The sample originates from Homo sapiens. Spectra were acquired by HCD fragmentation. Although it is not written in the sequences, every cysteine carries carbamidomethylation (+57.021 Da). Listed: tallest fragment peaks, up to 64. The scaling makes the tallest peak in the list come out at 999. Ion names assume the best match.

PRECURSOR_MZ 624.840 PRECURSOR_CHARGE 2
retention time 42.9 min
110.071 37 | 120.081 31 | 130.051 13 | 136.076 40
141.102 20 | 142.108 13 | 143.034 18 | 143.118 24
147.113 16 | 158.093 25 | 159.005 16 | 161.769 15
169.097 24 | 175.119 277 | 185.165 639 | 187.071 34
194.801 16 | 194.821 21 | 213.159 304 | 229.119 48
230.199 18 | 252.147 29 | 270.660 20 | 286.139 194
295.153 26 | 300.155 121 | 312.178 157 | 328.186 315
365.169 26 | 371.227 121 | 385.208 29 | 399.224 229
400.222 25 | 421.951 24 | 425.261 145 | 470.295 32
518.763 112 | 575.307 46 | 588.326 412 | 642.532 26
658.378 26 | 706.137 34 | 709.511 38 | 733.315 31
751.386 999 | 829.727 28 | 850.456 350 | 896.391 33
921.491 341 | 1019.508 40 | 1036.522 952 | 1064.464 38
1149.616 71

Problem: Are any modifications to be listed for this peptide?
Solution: No reportable modification.

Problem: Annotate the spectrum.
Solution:
  110.071 imm(H)
  136.076 imm(Y)
  158.093 y1-NH3
  175.119 y1
  185.165 a2
  187.071 DA internal
  213.159 b2
  229.119 LD internal
  286.139 DAV internal
  295.153 y2-NH3
  300.155 LDA internal
  312.178 y2
  328.186 b3
  371.227 a4
  399.224 b4
  425.261 y3
  518.763 y8++
  575.307 y9++
  588.326 y4
  751.386 y5
  850.456 y6
  921.491 y7
  1036.522 y8

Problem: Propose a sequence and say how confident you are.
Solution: VLDAVYYLHR (very high, 99%)